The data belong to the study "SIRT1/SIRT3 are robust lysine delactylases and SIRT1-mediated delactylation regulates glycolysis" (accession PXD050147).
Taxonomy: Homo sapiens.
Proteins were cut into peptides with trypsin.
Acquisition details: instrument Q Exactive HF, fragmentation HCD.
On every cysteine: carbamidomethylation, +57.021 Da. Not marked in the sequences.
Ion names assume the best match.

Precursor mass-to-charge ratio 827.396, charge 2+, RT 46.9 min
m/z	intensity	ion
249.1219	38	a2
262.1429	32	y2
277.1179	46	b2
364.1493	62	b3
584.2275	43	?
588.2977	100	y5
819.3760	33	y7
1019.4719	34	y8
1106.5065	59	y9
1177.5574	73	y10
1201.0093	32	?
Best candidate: FESIASK[+72.0211]ACPQTDK (0.90)
PTMs: lactylation on K7
Elemental formula: C70H112N18O26S
Calculated mass: 1652.7716 Da
Explained intensity: 87%
Backbone bonds with an ion: 8 of 13
Organism: Homo sapiens
Order not fixed by the main ion series: F1-E2, A8-C9, P10-T12, D13-K14